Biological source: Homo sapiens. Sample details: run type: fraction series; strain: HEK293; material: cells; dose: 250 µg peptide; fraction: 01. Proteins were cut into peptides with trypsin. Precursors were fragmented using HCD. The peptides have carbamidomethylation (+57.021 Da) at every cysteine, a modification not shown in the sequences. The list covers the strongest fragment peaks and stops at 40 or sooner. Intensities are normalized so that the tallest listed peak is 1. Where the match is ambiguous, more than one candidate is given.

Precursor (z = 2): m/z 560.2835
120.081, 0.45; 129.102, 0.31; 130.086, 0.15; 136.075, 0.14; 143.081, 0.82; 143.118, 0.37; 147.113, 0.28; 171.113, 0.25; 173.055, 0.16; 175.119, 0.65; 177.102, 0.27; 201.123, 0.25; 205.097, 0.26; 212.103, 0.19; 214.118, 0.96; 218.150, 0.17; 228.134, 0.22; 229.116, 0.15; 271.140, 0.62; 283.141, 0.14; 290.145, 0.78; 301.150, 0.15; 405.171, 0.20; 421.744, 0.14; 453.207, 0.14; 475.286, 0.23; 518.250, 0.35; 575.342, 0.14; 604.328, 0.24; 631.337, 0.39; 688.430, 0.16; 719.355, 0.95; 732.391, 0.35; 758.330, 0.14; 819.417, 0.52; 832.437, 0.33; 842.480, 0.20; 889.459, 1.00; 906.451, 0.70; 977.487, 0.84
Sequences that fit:
1. [Carbamyl]-VASSTLLDDR (confidence 99%)
Precursor mass error: -3.9 ppm
Share of listed intensity explained: 49%
Cleavages seen: 9 of 9
Organism: Homo sapiens
Order not fixed by the main ion series: none
Interpreted peaks: 214.12 b2; 977.49 y9; 143.08 b1; 290.15 y2; 906.45 y8; 175.12 y1; 819.42 y7; 631.34 y5; 518.25 y4; 732.39 y6; 201.12 internal-LD-CO; 405.17 y3; 301.15 b3; 229.12 internal-LD; 283.14 b3-H2O